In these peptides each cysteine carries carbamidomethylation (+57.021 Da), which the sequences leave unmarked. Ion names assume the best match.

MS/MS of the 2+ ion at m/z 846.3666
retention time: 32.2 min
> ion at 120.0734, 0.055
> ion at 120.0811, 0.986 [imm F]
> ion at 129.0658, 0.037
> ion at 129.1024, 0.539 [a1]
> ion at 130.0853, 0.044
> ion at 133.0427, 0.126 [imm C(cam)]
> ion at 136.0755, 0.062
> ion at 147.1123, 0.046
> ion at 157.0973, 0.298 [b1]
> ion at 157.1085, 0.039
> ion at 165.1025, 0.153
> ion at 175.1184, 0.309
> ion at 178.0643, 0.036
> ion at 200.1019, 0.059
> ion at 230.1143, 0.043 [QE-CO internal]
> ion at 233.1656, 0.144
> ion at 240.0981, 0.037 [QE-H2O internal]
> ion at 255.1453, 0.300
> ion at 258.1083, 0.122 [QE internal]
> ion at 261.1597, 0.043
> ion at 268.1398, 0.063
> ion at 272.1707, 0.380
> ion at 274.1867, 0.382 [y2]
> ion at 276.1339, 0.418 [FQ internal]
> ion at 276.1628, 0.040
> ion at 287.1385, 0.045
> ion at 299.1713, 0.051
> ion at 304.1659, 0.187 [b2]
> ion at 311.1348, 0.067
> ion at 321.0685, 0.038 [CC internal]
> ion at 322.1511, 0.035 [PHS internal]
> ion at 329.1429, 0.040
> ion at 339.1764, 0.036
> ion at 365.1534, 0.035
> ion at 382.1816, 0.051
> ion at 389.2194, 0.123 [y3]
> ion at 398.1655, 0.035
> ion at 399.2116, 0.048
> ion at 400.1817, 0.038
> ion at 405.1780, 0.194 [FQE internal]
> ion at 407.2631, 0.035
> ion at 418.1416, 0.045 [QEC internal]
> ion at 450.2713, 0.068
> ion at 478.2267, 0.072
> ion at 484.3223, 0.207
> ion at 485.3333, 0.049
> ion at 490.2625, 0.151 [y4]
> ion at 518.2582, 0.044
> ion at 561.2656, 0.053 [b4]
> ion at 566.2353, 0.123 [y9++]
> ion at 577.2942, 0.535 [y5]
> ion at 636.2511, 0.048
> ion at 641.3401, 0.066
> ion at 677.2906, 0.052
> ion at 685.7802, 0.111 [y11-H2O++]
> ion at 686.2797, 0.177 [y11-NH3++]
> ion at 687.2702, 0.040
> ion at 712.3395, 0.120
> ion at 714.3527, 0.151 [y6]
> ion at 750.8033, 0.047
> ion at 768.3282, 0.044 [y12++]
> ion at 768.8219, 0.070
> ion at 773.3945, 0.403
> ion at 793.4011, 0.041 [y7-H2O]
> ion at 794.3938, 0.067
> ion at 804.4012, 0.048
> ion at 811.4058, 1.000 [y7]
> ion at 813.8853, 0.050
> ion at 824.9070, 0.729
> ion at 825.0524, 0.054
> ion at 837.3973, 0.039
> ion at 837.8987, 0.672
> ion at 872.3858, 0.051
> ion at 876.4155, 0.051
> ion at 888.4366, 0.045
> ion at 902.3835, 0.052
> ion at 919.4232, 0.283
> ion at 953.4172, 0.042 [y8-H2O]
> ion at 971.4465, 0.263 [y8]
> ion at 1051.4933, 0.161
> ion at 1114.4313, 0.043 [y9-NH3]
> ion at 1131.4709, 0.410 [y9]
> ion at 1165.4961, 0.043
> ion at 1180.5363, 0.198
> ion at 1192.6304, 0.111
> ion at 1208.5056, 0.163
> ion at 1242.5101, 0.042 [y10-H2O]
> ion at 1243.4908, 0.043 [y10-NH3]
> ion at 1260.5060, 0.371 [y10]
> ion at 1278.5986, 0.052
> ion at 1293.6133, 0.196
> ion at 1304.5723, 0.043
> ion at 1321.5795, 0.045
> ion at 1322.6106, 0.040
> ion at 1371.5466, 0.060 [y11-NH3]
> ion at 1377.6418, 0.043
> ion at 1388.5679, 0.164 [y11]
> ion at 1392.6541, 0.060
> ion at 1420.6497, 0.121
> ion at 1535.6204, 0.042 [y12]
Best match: [Carbamyl]-LFQECCPHSTDRV, 99%
Modifications: carbamylation on the N-terminus
Elemental formula: C69H106N22O24S2
Explained intensity: 52%
Precursor neutral mass: 1690.719 Da

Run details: The analysed material came from Homo sapiens. Conditions of this sample: material: lung tissue; clinical group: lung squamous cell carcinoma tumor; method: label-free LC-MS/MS, Q Exactive, basic reversed-phase fractionation; fraction: bRPLC fraction 08. Ion dissociation was performed by HCD.